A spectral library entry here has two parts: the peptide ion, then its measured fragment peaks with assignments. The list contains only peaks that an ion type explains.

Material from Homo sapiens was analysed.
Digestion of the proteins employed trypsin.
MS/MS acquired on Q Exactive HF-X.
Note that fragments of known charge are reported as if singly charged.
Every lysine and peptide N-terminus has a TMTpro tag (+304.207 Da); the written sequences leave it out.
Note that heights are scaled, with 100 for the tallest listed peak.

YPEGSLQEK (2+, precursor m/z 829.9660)
m_z=227.103 | I=4.8 | id=internal PE
m_z=284.124 | I=4.3 | id=internal PEG
m_z=305.214 | I=45.3 | id=intact tag
m_z=371.157 | I=4.8 | id=internal PEGS
m_z=440.283 | I=59.5 | id=a1
m_z=451.320 | I=37.6 | id=y1
m_z=468.278 | I=100.0 | id=b1
m_z=562.353 | I=3.8 | id=y2-H2O
m_z=580.363 | I=21.0 | id=y2
m_z=612.299 | I=6.2 | id=internal PEGSLQ
m_z=691.395 | I=6.6 | id=y3-NH3
m_z=694.375 | I=10.2 | id=b3
m_z=708.422 | I=17.7 | id=y3
m_z=751.394 | I=4.2 | id=b4
m_z=810.436 | I=3.3 | id=a5
m_z=821.507 | I=8.4 | id=y4
m_z=838.427 | I=10.3 | id=b5
m_z=908.537 | I=4.7 | id=y5
m_z=923.515 | I=3.3 | id=a6
m_z=951.511 | I=8.7 | id=b6
m_z=965.559 | I=19.7 | id=y6
m_z=1079.571 | I=7.0 | id=b7
m_z=1094.599 | I=6.3 | id=y7
m_z=1173.646 | I=5.5 | id=y8-H2O
m_z=1174.630 | I=3.2 | id=y8-NH3
m_z=1191.656 | I=76.3 | id=y8
m_z=1208.613 | I=8.2 | id=b8
m_z=1658.927 | I=39.4 | id=precursor
Reliability: 99%